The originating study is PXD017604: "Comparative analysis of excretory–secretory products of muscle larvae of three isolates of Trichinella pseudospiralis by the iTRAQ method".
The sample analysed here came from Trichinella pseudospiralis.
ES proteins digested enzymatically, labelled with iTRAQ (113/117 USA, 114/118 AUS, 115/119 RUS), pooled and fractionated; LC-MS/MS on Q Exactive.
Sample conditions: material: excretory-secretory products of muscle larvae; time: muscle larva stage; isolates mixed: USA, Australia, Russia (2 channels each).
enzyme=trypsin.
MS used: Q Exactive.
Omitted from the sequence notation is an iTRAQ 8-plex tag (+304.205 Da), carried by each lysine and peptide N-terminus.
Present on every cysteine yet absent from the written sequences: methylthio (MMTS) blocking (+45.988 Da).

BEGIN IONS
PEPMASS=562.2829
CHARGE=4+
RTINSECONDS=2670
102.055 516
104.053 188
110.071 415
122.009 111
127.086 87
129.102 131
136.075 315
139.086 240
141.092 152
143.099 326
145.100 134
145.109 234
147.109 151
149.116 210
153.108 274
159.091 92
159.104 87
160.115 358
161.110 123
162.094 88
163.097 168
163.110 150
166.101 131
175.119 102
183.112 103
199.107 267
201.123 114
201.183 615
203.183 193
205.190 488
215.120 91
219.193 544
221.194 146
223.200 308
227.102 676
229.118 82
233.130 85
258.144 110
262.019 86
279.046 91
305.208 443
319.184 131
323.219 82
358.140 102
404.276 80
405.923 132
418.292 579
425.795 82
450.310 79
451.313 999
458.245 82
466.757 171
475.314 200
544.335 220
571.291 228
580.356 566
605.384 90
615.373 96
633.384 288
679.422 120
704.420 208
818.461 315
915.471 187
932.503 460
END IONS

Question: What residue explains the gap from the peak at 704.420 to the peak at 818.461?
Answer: A difference of 114.041 is observed; it matches asparagine (N), residue mass 114.043.

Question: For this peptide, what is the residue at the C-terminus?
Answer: Lysine, symbol K.

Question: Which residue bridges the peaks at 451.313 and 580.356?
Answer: For a gap of 129.043, the match is glutamate (E), with residue mass 129.043.

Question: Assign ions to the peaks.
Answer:
immonium E: 102.055
immonium M: 104.053
cleaved tag: 305.208
b1: 418.292
y1: 451.313
b2: 475.314
b3-18: 544.335
y2: 580.356
a4: 605.384
b4-18: 615.373
b4: 633.384
b5: 704.420
b6: 818.461
b7-17: 915.471
b7: 932.503

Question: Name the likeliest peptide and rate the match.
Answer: IGSAANNPDMCEIEK - 0.99

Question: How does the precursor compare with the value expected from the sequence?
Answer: The expected m/z is 562.2823, making the error +1.0 ppm.

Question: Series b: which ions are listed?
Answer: b1, b2, b4, b5, b6 and b7.

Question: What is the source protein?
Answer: DUF19 domain-containing protein (T4A_9966, A0A0V1E880), residues 161 to 175 (not unique: other genes encoding it, 2).

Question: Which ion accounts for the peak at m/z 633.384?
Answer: Peak at m/z 633.384, assigned b4: the first 4 residues (IGSA), charge 1+.